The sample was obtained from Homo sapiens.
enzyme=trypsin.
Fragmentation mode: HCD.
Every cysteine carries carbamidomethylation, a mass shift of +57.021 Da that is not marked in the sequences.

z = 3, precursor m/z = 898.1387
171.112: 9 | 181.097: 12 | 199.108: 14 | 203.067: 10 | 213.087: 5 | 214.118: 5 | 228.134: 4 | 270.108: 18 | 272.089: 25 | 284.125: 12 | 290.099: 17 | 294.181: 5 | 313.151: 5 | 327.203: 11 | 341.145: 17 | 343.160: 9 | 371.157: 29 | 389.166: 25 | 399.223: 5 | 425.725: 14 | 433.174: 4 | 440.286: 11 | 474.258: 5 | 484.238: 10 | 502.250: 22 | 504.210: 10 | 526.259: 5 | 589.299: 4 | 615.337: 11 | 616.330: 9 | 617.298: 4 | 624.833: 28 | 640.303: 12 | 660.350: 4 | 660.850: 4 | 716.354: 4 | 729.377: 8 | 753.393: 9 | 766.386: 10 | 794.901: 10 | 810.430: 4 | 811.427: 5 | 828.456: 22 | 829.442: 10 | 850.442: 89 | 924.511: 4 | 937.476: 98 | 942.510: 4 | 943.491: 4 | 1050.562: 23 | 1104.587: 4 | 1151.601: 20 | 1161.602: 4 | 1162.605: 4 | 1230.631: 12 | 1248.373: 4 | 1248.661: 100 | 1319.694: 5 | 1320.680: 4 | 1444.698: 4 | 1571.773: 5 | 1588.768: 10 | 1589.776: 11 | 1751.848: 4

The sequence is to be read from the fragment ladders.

At charge 3+, a precursor m/z of 898.1387 gives a neutral mass of 2691.394 Da.

y series from the C-terminal end, starting value H2O + H+ (19.018):
y ion 526.259: +507.241 = a gap, not read here
y ion 640.303: +114.044 = N
y ion 753.393: +113.090 = L/I
y ion 850.442: +97.049 = P
y ion 937.476: +87.034 = S
y ion 1050.562: +113.086 = L/I
y ion 1151.601: +101.039 = T
y ion 1248.661: +97.060 = P
y ion 1319.694: +71.033 = A
y ion 1751.848: +432.154 = a gap, not read here
The gap from the last y ion to the whole peptide (MH+) is 940.55, which corresponds to a gap, not read here

b ions: N-terminus first, starting mass one proton (1.007):
b2 203.067: +202.060 = a gap that may be A + M, or D + S (this step gives no order)
b3 290.099: +87.032 = S
b4 389.166: +99.067 = V
b5 502.250: +113.084 = L/I
b6 615.337: +113.087 = L/I
b7 729.377: +114.040 = N
b8 828.456: +99.079 = V
b10 1104.587: +276.131 = a gap that may be E + F, or L/I + Y (this step gives no order)
b11 1161.602: +57.015 = G

The complement of y 1751.848 lies 113.10 from b 828.456: L/I
The complement of y 1751.848 lies 163.03 from b 1104.587: Y
The complement of y 1319.694 lies 212.11 from b 1161.602: a gap, not read here

From these steps alone: (202.060 Da)SVLLNVLYG(212.11 Da)APTLSPLN(507.241 Da). Each L may be isoleucine.

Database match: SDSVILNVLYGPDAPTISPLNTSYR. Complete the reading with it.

202.060 Da is SD, whose residues add up to 202.059.
212.11 Da is PD, whose residues add up to 212.080.
507.241 Da is TSYR, whose residues add up to 507.244.
Its calculated mass is 2691.376 Da, and the precursor gives 2691.394.

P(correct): 99%
Matched peaks:
171.11 → internal PT-28
181.10 → internal PT-18
199.11 → internal PT
203.07 → b(2)
213.09 → internal PD
214.12 → internal NV
228.13 → internal LN
270.11 → internal GPD
272.09 → b(3)-18
284.13 → internal PDA
290.10 → b(3)
327.20 → internal LNV
341.15 → internal GPDA
371.16 → b(4)-18
389.17 → b(4)
399.22 → internal PTIS
425.73 → y(7)(2+)
433.17 → internal YGPD
440.29 → internal VILN
474.26 → a(5)
484.24 → b(5)-18
502.25 → b(5)
526.26 → y(4)
615.34 → b(6)
616.33 → y(11)-17(2+)
624.83 → y(11)(2+)
640.30 → y(5)
660.35 → y(12)(2+)
660.85 → y(12)(2+)+i
729.38 → b(7)
753.39 → y(6)
766.39 → y(14)(2+)
794.90 → y(15)(2+)
810.43 → b(8)-18
811.43 → b(8)-17
828.46 → b(8)
850.44 → y(7)
924.51 → b(9)-17
937.48 → y(8)
1050.56 → y(9)
1104.59 → b(10)
1151.60 → y(10)
1161.60 → b(11)
1162.61 → b(11)+i
1230.63 → y(11)-18
1248.66 → y(11)
1319.69 → y(12)
1571.77 → y(15)-17
1588.77 → y(15)
1589.78 → y(15)+i
1751.85 → y(16)